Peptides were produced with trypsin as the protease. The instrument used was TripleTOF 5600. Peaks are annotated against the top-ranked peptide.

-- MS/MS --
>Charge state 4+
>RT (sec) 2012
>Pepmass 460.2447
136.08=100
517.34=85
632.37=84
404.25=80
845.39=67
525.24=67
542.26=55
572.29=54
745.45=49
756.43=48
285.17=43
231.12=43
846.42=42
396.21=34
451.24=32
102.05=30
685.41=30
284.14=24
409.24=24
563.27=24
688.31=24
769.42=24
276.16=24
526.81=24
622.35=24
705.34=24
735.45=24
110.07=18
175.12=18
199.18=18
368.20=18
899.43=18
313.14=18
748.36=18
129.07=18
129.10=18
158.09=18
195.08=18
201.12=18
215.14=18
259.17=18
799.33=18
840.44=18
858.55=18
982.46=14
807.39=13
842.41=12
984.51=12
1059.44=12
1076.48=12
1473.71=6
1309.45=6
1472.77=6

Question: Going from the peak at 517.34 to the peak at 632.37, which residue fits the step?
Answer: Delta = 115.03; match: aspartate (D) (residue mass 115.03).

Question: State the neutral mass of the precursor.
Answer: 1836.950 Da, i.e. (m/z − 1.00728) × 4.

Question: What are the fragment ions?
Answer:
  175.12 y1
  276.16 y2
  404.25 y3
  517.34 y4
  259.17 y4²⁺
  632.37 y5
  745.45 y6
  858.55 y7
  285.17 b2
  542.26 b4
  705.34 b5
  158.09 y1-NH3
  396.21 b3-NH3
  525.24 b4-NH3
  688.31 b5-NH3
  1076.48 b8-NH3
  102.05 imm(E)
  136.08 imm(Y)

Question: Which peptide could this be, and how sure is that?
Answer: QRQEYQM(ox)LLDIKTR (0.99)

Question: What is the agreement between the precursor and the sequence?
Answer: The m/z should be 460.2452 in theory, so the error is -1.0 ppm.

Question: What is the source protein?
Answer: Keratin 91 (LOC109112079, A0A8C1M4Z8), residues 387 to 400 (shared; other genes: 2).

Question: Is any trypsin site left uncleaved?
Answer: Missed after R2 and K12; count 2.